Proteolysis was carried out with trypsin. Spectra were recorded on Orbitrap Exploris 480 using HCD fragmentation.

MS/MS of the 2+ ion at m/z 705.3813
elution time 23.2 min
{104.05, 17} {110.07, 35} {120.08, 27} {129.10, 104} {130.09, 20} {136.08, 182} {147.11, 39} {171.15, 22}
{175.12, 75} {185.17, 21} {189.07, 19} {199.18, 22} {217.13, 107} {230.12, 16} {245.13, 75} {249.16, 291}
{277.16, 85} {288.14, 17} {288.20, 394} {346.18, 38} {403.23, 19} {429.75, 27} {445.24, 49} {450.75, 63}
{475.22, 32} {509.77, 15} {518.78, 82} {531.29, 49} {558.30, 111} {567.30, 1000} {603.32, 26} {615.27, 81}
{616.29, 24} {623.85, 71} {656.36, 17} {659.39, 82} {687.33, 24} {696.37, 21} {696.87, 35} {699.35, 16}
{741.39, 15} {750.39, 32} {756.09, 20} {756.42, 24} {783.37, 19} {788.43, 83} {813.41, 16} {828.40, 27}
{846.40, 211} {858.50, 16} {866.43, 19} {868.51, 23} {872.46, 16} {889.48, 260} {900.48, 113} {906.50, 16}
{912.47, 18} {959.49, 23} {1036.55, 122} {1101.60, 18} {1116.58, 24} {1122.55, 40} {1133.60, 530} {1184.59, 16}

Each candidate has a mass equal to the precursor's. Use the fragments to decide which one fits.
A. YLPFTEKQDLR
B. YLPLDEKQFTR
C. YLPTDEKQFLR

Which one? A, YLPFTEKQDLR. Compare the matched b and y ions: 15 for A, 7 for B and 9 for C.

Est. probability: 99%
Fragment assignments:
120.08  immonium F
136.08  immonium Y
175.12  y1
217.13  internal PF-28
245.13  internal PF
249.16  a2
277.16  b2
288.20  y2
346.18  internal PFT
403.23  y3
445.24  y7(2+)
475.22  internal PFTE
509.77  y8-18(2+)
518.78  y8(2+)
531.29  y4
558.30  y9-18(2+)
567.30  y9(2+)
603.32  internal PFTEK
623.85  y10(2+)
659.39  y5
696.37  parent-18(2+)
696.87  parent-17(2+)
788.43  y6
889.48  y7
1036.55  y8
1116.58  y9-17
1122.55  b9
1133.60  y9